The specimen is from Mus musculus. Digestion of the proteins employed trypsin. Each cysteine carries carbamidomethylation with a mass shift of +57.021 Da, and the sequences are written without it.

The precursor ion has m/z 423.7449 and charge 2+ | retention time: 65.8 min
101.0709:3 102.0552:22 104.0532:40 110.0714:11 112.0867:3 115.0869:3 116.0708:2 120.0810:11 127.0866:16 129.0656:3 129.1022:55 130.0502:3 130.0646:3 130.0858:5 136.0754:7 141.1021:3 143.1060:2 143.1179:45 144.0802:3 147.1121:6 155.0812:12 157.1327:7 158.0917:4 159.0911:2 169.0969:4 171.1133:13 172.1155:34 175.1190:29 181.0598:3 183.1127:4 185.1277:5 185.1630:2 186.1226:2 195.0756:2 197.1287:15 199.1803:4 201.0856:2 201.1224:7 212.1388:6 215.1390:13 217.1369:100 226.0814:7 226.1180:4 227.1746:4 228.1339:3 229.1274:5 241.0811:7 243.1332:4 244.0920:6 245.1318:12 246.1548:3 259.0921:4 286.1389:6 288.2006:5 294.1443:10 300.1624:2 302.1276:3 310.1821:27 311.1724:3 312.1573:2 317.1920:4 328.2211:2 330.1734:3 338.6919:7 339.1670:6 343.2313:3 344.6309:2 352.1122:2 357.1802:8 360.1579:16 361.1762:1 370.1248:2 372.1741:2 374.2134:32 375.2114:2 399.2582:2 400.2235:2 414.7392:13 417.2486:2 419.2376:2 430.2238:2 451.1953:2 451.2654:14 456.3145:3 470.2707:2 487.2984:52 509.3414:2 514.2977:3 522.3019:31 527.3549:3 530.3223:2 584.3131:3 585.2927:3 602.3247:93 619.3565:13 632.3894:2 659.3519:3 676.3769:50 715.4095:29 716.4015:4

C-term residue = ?
R = arginine.

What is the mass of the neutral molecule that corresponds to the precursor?
The calculation (m/z − 1.00728) × 2 returns 845.475 Da.

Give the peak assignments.
y_1 +R 175.1190
y_2 +L 288.2006
y_3 +Y 451.2654
y_4 +A 522.3019
y_5 +P 619.3565
y_5++ 310.1821
y_6 +G 676.3769
y_6++ 338.6919
b_2 +GL 171.1133
b_3 +G 228.1339
y_1-NH3 158.0917
y_5-NH3 602.3247
y_6-NH3 659.3519
a_2 143.1179
parent-H2O++ 414.7392
int GPA 226.1180
imm(R-NH3) 112.0867
imm(Y) 136.0754

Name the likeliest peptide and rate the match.
GLGPAYLR (prob. 99%)

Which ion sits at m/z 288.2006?
The ion y_2 gives the peak at m/z 288.2006; it corresponds to the last 2 residues (LR), charge 1+.

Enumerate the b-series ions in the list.
b2 and b3.

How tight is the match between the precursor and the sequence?
Against the calculated m/z of 423.7452, the error is -0.8 ppm.